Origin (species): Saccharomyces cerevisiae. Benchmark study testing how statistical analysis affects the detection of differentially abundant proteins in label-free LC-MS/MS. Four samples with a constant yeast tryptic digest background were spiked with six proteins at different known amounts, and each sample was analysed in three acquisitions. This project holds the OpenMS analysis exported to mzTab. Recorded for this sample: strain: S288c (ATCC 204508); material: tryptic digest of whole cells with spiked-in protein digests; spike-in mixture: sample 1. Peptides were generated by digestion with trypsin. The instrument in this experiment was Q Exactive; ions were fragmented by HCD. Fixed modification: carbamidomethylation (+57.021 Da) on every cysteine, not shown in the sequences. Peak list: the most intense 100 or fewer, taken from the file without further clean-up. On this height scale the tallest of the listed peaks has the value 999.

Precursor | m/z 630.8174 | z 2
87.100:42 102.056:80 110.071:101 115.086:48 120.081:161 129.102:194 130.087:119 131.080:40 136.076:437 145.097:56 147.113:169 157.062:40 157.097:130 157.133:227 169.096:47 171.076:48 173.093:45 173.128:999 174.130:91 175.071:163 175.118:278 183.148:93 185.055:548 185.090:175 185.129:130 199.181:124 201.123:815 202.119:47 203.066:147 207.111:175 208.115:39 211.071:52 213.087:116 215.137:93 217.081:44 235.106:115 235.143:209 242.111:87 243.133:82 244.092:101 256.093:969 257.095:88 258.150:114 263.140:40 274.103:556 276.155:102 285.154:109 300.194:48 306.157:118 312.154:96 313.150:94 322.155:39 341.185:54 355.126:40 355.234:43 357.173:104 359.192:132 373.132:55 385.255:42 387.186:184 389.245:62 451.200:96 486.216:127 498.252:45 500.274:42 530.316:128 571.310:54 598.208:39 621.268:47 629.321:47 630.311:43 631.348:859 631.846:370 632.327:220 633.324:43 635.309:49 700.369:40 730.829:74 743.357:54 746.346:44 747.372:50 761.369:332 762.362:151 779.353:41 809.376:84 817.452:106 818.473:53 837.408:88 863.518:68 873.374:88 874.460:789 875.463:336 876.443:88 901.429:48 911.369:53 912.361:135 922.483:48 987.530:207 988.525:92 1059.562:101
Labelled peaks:
147.113: y1 +K
276.155: y2 +E
389.245: y3 +L
761.369: y6 +ENE
874.460: y7 +L
987.530: y8 +I
203.066: b2 +DS
274.103: b3 +A
387.186: b4 +I
500.274: b5 +L
743.357: b7 +EN
129.102: y1-H2O
130.087: y1-NH3
185.055: b2-H2O
256.093: b3-H2O
175.071: a2
359.192: a4
355.126: int(ENE-H2O)
373.132: int(ENE)
486.216: int(LENE)
102.056: immonium E
257.095: b3-H2O M+1
875.463: y7 M+1
988.525: y8 M+1
Match: DSAILENELEK (99%)
Mods: none; Formula: C53H89N13O22; Precursor error: -3.4 ppm; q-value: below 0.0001; Source protein: RNA polymerase II-associated protein 1 (PAF1, P38351); Position in protein: 242-252; Taxon: Saccharomyces cerevisiae; Order not fixed by the main ion series: D1-S2, E6-N7